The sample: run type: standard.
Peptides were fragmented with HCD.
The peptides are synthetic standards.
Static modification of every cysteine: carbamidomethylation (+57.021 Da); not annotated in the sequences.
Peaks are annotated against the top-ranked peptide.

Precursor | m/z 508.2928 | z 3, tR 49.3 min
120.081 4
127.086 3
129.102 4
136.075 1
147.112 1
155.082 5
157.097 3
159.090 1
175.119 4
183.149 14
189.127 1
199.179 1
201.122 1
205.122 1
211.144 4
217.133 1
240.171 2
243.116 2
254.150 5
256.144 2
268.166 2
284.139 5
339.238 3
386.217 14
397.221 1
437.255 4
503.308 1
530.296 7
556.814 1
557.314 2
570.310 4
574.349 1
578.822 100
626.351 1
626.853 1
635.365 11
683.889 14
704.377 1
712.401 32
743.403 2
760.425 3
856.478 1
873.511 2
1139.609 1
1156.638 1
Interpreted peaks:
y1 +R	175.12
y4 +ART	503.31
y6 +WA	760.43
y7 +L	873.51
y7²⁺	437.26
y8²⁺ +W	530.30
y9 +P	1156.64
y9²⁺	578.82
y10²⁺ +L	635.37
y11²⁺ +P	683.89
y12²⁺ +G	712.40
b2 +VG	157.10
b3 +P	254.15
y5-NH3	557.31
y7-NH3	856.48
y9-NH3	1139.61
y9-NH3²⁺	570.31
y10-NH3²⁺	626.85
a2	129.10
internal-GP-CO	127.09
internal-GP	155.08
internal-PL-CO	183.15
internal-PL	211.14
internal-PW-CO	256.14
internal-GPL	268.17
internal-PW	284.14
internal-LPW	397.22
W immonium	159.09
Assignment: VGPLPWLWAARTR
Probability correct: 0.99
Also possible: none found
PTMs: none
Bonds covered: 9 of 12